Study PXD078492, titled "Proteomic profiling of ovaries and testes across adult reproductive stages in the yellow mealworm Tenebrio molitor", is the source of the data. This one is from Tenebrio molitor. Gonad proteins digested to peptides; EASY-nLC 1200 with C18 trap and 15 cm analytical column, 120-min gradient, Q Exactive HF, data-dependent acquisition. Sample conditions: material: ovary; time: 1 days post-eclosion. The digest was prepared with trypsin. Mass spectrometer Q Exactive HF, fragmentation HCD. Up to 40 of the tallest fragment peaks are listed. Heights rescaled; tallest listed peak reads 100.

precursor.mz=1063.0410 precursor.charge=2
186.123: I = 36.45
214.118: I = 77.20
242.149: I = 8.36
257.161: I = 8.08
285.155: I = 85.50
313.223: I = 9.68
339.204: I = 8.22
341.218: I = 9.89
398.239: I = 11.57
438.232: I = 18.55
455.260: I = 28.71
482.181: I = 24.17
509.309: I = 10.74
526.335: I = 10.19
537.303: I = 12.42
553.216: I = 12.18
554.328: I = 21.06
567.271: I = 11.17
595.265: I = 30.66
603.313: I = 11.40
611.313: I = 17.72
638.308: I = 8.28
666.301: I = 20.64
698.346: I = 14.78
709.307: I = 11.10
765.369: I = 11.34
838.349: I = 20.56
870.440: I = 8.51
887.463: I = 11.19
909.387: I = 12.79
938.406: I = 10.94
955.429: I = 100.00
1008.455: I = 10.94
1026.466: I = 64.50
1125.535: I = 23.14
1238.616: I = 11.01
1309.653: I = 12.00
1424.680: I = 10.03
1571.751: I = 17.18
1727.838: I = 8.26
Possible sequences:
* NVALGVFDALVAPC[+57.0215]SHINEV - 99%
PTMs: carbamidomethylation on C14
Molecular formula: C94H149N25O29S
Calculated monoisotopic mass: 2124.0674 Da
Precursor mass error: +0.0 ppm
Intensity explained: 84%
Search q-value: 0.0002
Stretches of unproven order: N1-V2, P13-C14, H16-V20
Marked peaks: 611.313 (y5) | 698.346 (y6) | 955.429 (y8) | 1026.466 (y9) | 1125.535 (y10) | 1238.616 (y11) | 1309.653 (y12) | 1424.680 (y13) | 1571.751 (y14) | 1727.838 (y16) | 214.118 (b2) | 285.155 (b3) | 398.239 (b4) | 455.260 (b5) | 554.328 (b6) | 887.463 (b9) | 938.406 (y8-NH3) | 1008.455 (y9-H2O) | 438.232 (b5-NH3) | 537.303 (b6-NH3) | 870.440 (b9-NH3) | 186.123 (a2) | 257.161 (a3) | 526.335 (a6) | 242.149 (int ALG) | 341.218 (int VALG) | 482.181 (int PC[+57.0215]SH) | 595.265 (int PC[+57.0215]SHI) | 709.307 (int PC[+57.0215]SHIN)